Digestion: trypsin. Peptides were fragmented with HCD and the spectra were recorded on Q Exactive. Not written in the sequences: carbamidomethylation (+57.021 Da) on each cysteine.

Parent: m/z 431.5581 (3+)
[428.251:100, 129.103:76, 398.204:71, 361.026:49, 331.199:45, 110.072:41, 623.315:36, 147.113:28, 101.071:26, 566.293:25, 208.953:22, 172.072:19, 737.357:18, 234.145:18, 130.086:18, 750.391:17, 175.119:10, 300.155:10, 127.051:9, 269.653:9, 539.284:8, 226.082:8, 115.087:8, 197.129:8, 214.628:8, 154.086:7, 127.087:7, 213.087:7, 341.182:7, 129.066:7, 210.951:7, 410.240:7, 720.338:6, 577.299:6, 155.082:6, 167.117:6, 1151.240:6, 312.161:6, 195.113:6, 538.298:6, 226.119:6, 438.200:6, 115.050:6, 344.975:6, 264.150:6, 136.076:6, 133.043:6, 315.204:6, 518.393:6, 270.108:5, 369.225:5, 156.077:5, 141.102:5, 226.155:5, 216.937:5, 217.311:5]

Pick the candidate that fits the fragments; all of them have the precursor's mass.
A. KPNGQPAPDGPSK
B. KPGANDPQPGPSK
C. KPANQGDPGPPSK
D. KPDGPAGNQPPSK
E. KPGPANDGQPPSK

D

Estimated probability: 0.99
Fragment annotation:
y4	428.251
y1-H2O	129.103
b4	398.204
y3	331.199
b7	623.315
y1	147.113
Q immonium	101.071
b6	566.293
internal-GN	172.072
b8	737.357
y2	234.145
y1-NH3	130.086
y5-H2O^2+	269.653
y5-NH3	539.284
y4^2+	214.628
internal-GP-CO	127.087
internal-PD	213.087
b3	341.182
internal-AG	129.066
y4-H2O	410.240
b8-NH3	720.338
internal-GP	155.082
internal-PP-CO	167.117
b7^2+	312.161
internal-PP	195.113
y5-H2O	538.298
internal-QP	226.119
internal-PDGPA	438.200
internal-PDG	270.108
b2	226.155